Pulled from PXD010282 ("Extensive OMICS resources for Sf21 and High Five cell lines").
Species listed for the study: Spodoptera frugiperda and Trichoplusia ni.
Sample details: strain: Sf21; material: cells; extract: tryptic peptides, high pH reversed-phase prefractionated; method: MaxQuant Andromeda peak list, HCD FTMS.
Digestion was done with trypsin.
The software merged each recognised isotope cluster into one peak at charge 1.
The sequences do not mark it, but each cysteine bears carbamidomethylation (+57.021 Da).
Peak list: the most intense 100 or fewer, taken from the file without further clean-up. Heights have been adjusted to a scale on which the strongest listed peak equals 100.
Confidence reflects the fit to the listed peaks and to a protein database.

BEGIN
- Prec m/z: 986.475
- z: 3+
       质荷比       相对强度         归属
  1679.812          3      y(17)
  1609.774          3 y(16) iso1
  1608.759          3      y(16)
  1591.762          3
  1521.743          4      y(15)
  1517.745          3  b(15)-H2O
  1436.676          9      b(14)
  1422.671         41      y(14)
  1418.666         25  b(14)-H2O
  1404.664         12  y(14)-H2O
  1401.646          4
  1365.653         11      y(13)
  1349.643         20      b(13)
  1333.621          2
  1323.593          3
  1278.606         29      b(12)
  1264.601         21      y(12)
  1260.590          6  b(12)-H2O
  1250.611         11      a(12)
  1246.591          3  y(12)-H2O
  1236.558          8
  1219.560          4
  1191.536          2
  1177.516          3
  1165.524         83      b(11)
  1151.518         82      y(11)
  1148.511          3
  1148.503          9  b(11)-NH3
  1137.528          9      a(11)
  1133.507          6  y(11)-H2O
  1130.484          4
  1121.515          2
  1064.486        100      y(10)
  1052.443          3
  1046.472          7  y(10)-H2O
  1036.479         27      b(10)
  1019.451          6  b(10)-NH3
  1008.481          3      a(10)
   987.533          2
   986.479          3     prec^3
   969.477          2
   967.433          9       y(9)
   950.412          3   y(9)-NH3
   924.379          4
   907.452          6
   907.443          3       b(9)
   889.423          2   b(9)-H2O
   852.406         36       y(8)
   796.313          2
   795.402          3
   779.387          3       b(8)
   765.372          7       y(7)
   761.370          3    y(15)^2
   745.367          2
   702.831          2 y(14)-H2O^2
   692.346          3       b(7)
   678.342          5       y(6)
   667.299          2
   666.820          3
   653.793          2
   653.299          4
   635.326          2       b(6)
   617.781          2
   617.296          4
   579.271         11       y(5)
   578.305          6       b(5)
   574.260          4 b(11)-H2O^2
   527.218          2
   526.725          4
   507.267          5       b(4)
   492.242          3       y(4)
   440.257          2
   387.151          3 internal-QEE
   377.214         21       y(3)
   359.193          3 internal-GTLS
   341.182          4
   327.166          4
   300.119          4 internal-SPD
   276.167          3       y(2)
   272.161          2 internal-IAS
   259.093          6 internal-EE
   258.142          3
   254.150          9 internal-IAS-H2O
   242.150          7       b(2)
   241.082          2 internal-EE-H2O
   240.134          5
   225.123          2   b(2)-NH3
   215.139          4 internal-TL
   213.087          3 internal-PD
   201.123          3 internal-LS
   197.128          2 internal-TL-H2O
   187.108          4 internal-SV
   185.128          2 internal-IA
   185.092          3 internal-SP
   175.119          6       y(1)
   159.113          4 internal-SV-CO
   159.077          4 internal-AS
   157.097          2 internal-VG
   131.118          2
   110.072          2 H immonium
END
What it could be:
1. LQQHAGGSQEEIASVGTLSPDSSVSDTTR - very high, 99%
Modified residues: none | Elemental formula: C120H197N37O50 | Measured neutral mass: 2956.403 Da | Order taken from the database: L1-Q2, Q3-H4